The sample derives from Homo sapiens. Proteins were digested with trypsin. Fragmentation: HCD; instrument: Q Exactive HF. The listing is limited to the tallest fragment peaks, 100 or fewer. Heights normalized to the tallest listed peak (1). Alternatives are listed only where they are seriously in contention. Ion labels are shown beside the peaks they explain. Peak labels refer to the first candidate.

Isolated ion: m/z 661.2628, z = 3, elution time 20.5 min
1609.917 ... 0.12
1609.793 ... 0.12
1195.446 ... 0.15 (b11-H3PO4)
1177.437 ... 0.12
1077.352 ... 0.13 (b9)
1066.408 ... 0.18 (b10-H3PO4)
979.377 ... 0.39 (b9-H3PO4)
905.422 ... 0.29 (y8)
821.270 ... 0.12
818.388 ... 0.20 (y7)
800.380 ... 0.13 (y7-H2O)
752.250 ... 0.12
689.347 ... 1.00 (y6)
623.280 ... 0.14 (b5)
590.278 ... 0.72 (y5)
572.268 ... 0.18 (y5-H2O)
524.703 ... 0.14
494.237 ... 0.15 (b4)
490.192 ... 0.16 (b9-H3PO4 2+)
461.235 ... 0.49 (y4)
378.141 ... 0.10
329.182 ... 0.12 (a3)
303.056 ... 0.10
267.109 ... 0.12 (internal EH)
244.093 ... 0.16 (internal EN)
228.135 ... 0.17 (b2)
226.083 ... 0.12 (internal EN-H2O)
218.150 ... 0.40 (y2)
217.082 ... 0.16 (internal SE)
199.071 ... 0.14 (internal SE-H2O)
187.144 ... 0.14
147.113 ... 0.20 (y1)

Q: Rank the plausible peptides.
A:
- VQEHEDS(ph)GDSEVENEAK | firm

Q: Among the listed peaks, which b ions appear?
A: b2, b4, b5 and b9.

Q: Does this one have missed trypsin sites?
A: No, none.

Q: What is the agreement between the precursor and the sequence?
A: That is an error of +4.0 ppm, since the calculated m/z is 661.2601.